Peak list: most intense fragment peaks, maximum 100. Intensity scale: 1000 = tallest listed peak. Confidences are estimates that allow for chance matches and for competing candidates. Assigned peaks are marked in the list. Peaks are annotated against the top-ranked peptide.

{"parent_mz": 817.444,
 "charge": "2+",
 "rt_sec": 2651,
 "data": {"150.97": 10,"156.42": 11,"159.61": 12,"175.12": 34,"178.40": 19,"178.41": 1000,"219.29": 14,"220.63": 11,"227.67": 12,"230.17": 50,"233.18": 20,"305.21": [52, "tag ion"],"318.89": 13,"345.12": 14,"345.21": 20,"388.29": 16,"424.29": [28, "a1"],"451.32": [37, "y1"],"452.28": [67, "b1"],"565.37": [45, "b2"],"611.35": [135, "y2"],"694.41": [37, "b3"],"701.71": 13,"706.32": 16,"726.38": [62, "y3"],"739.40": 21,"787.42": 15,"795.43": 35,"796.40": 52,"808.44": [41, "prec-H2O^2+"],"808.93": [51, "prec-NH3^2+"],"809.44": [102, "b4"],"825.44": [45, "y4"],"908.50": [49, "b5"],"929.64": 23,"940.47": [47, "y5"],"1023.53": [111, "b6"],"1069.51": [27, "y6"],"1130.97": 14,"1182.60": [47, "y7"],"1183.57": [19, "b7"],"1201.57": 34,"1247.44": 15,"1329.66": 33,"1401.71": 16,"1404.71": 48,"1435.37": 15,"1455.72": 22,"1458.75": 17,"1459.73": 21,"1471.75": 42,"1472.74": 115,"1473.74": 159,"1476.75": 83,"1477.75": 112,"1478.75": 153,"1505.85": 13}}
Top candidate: (tmtpro)-FLEDVDC(cam)K(tmtpro)
Probability: 99%
Modifications: a TMTpro tag on the N-terminus, carbamidomethylation on C7 and a TMTpro tag on K8
Calculated monoisotopic mass: 1632.8678 Da
Explained intensity: 30%
Bond coverage: 7 of 7
Organism: Homo sapiens
Observed mass: 1632.873 Da

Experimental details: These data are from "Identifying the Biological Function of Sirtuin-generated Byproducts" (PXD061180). In terms of species, the sample is from Homo sapiens. The sample: strain: HCT116; material: cell lysate; extract: soluble fraction after 48-58 °C heat gradient; multiplexed treatments: water control, O-acetyl-ADP-ribose, ADP-ribose, nicotinamide, NAD, AMP (1 mM each). Protease: trypsin. Instrument and fragmentation method: Orbitrap Fusion Lumos, HCD.